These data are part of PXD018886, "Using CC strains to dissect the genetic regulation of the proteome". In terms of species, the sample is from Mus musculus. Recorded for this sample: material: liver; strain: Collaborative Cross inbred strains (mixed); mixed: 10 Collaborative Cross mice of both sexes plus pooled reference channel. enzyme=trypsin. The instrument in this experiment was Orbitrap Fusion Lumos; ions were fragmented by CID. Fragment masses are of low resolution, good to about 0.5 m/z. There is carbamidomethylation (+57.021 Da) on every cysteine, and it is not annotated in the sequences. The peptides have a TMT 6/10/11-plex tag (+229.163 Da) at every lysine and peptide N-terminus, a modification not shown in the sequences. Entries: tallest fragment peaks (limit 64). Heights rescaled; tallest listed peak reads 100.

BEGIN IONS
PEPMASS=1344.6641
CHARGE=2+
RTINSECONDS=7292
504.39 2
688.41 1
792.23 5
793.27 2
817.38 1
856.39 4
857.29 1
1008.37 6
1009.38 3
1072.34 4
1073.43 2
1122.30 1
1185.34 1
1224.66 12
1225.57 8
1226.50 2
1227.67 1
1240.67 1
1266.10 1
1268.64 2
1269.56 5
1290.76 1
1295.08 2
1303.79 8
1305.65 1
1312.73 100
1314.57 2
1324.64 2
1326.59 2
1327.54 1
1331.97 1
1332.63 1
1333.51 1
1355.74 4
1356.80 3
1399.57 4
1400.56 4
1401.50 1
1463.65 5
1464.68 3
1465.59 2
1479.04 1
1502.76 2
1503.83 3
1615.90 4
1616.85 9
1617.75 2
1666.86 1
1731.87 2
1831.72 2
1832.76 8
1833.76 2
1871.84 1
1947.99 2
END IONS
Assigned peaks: y2 504.39 | b5 856.39 | b5 isotope 857.29 | b7 1072.34 | b7 isotope 1073.43 | y8 1224.66 | y8 isotope 1225.57 | b9-H2O 1314.57 | b9 1332.63 | y9 1355.74 | y9 isotope 1356.80 | b10 1463.65 | b10 isotope 1464.68 | y11 1615.90
Sequences that fit: {"M[+15.9949]SNYDTDLFMPYFEAIQK isolated at M+1": "90%"}
Intensity explained: 22%
Cleavages seen: 5 of 17
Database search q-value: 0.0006
Protein: Alanine--tRNA ligase, cytoplasmic (Aars1, Q8BGQ7)
Protein positions: 255-272
Taxon: Mus musculus
Order taken from the database: M1-D5, T6-D7, L8-F9, P11-I16, Q17-K18